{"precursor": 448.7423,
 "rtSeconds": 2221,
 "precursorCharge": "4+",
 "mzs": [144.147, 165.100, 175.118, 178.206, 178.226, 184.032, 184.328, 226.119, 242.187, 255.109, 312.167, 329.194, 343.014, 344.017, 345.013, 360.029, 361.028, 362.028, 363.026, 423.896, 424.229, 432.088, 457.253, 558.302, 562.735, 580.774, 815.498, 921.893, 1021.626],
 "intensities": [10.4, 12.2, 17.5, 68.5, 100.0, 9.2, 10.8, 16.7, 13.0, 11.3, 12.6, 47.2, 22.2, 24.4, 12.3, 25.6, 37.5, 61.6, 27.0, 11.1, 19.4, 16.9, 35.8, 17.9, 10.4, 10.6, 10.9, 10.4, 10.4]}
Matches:
1) KLPK[GG]NEPQNATGAPGR	65%
2) K[GG]LPKNEPQNATGAPGR	25%
The site of the modification is ambiguous.
Source protein: Ras-related protein Rab-5C (RAB5C, P51148); Protein positions: 181-196; Organism: Homo sapiens
Labelled peaks for the first candidate:
m/z 329.194: y3
m/z 457.253: y5
m/z 558.302: y6
m/z 175.118: y1
m/z 226.119: int GAP
m/z 242.187: b2
m/z 312.167: y3-NH3
m/z 165.100: y3++

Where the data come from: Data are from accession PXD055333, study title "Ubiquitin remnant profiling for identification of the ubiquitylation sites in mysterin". In terms of species, the sample is from Homo sapiens. Recorded for this sample: strain: HEK293T; material: cells; genotype: mysterin RING finger and RZ finger mutant (H4014N/H4509A) overexpression; extract: K-ε-GG ubiquitin remnant peptide enrichment. For digestion, trypsin was used. Tandem mass spectra were obtained on Orbitrap Fusion Lumos by means of HCD fragmentation.